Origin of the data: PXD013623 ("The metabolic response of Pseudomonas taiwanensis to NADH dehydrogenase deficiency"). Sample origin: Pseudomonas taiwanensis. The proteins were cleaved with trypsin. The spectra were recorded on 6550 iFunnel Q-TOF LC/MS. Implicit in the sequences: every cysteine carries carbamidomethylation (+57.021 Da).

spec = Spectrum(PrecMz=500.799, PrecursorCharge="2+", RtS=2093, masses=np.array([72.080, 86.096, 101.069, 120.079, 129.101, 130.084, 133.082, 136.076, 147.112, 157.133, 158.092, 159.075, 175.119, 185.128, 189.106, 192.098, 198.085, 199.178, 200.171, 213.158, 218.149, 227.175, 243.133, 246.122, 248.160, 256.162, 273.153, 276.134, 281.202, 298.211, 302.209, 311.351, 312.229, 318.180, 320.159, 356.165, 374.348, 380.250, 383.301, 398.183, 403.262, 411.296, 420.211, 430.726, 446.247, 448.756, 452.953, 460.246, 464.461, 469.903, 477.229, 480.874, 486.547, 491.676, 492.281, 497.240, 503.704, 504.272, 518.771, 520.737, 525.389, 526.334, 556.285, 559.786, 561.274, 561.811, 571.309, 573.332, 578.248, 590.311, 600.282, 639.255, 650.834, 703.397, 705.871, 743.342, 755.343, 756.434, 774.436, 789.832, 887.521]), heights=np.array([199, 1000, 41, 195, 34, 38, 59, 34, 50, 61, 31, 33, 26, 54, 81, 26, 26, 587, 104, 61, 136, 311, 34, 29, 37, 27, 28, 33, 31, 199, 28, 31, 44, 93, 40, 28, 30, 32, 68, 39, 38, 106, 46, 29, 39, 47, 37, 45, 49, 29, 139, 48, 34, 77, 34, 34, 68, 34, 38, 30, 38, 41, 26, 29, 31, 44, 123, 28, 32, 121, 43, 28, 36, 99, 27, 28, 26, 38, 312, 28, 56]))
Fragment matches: y1 +K 147.11, y2 +A 218.15, y4 +SD 420.21, y5 +G 477.23, y6 +L 590.31, y7 +L 703.40, y8 +A 774.44, y9 +L 887.52, b2 +LL 227.18, b3 +A 298.21, b4 +L 411.30, y1-H2O 129.10, y1-NH3 130.08, a2 199.18, a4 383.30, int LA-CO 157.13, int LA 185.13, immonium L/I 86.10
Putative peptide: LLALLGSDAK
Certainty: strong
Close rivals: none found
Molecular formula: C45H81N11O14 | Monoisotopic mass: 999.5964 Da | Intensity explained: 54% | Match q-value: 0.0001 | Taxon: Pseudomonas taiwanensis | Precursor neutral mass: 999.583 Da